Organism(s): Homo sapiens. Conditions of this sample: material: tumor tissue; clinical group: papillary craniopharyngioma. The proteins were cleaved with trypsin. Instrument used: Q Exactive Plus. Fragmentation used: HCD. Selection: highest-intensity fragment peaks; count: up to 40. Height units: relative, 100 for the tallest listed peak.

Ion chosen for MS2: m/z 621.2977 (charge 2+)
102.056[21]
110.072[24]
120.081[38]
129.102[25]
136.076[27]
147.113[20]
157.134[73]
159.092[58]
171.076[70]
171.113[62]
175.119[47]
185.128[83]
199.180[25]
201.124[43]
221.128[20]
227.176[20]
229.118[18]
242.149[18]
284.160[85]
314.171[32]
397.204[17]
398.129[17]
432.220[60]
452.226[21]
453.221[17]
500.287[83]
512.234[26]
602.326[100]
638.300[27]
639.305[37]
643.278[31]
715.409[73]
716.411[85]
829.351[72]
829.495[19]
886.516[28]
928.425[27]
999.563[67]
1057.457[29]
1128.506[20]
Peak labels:
m/z 147.113: y1 +K
m/z 397.204: y3 +SY
m/z 512.234: y4 +D
m/z 643.278: y5 +M
m/z 829.351: y6 +W
m/z 928.425: y7 +V
m/z 1057.457: y8 +E
m/z 1128.506: y9 +A
m/z 185.128: b2 +LA
m/z 314.171: b3 +E
m/z 129.102: y1-H2O
m/z 157.134: a2
m/z 102.056: Imm-E
m/z 136.076: Imm-Y
m/z 159.092: Imm-W
Match: LAEVWMDSYK, probability 0.99
Chemical formula: C57H84N12O17S | Theoretical neutral mass: 1240.5798 Da | Matched intensity: 34% | Bond coverage: 8 of 9 | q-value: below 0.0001 | Source protein: Polypeptide N-acetylgalactosaminyltransferase 6 (GALNT6, Q8NCL4) | Residues: 431-440 | Organism: Homo sapiens | Measured neutral mass: 1240.581 Da | Order not fixed by the main ion series: S8-Y9